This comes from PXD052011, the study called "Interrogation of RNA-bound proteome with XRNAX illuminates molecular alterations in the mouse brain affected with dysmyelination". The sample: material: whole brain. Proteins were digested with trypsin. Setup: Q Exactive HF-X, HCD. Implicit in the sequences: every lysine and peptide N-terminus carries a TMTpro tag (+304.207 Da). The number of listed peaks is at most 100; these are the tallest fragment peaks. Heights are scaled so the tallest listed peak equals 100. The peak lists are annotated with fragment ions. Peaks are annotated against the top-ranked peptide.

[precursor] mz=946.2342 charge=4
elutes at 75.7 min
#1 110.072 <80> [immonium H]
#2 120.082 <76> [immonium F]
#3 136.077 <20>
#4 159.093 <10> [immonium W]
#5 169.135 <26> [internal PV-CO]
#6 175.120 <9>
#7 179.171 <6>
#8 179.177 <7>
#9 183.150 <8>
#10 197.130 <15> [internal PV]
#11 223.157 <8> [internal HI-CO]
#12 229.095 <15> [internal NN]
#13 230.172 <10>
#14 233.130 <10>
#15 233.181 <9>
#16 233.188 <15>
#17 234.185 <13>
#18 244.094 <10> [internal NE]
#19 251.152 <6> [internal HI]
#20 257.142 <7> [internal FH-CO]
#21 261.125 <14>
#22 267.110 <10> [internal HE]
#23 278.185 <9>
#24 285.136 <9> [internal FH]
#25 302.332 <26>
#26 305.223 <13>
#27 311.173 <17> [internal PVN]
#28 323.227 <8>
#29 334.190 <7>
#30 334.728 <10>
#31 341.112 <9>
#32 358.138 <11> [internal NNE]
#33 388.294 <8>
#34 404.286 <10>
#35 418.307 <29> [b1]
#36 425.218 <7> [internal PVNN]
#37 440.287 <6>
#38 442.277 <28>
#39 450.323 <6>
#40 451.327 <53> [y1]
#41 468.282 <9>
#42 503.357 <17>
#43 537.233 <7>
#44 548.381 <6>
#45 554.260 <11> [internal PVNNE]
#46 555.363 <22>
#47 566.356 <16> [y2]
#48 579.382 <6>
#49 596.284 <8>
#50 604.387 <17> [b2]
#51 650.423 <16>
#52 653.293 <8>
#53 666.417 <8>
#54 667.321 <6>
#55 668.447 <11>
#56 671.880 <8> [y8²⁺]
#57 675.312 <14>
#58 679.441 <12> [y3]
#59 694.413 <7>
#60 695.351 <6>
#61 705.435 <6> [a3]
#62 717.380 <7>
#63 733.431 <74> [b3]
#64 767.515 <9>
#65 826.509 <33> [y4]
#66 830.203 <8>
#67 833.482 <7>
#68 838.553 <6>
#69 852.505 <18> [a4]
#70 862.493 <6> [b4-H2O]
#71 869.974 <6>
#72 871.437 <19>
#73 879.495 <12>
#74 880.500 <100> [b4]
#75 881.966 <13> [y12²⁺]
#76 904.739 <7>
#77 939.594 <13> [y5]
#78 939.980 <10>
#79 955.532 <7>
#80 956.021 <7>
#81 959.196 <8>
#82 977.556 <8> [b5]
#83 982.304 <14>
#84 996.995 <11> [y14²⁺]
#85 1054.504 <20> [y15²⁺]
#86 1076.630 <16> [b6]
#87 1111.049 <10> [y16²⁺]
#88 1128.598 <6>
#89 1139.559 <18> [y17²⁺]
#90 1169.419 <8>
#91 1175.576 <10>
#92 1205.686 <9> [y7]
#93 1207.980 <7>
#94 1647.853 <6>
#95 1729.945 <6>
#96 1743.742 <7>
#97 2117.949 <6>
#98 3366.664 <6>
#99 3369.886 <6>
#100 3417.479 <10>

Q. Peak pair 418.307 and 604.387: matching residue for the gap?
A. Observed 186.080, residue mass 186.079, matched to tryptophan (W).

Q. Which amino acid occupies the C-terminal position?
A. Lysine, written K.

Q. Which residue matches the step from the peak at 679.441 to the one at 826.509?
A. The spacing comes out at 147.068. That corresponds to phenylalanine (F), residue mass 147.068.

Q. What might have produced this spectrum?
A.
1. LWEFPVNNEAGLDDDGSEFHEHIFLDK, probability 99%

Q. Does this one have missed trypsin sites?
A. It has none.

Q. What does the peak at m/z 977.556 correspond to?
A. Assignment for m/z 977.556: b5, i.e. the first 5 residues (LWEFP), charge 1+.

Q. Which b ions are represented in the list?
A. b1, b2, b3, b4, b5 and b6.

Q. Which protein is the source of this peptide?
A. Small ribosomal subunit protein mS31 (Mrps31, Q61733), residues 299 to 325.